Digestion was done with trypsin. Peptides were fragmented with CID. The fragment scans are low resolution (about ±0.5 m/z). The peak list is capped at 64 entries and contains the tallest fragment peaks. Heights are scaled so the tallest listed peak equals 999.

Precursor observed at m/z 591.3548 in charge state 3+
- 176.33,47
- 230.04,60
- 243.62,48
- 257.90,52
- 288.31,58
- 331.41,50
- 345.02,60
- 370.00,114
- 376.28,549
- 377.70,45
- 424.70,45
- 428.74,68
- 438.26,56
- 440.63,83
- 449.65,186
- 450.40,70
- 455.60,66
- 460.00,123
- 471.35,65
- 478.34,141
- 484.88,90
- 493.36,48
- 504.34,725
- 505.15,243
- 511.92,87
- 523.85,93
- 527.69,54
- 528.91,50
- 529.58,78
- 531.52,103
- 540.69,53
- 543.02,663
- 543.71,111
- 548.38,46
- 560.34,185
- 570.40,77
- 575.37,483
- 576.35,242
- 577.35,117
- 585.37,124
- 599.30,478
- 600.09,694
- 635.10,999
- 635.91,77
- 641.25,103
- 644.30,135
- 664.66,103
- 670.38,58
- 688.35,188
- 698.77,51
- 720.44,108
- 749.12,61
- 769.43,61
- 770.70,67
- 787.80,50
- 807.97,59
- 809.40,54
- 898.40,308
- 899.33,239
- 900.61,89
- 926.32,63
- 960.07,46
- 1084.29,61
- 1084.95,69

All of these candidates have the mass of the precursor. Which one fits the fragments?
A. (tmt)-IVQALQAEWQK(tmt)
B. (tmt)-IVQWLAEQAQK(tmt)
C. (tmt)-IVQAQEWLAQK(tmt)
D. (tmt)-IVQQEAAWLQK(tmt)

Answer: C

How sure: 0.99
Peak assignments:
288.31,y(3)²⁺
376.28,y(1)
440.63,b(6)-H2O²⁺
449.65,b(6)²⁺
504.34,y(2)
505.15,y(2) M+1
543.02,b(7)²⁺
570.40,b(3)
575.37,y(3)
576.35,y(3) M+1
585.37,precursor-H2O³⁺
599.30,b(8)²⁺
635.10,b(9)²⁺
641.25,b(4)
670.38,y(4)-H2O
688.35,y(4)
769.43,b(5)
898.40,b(6)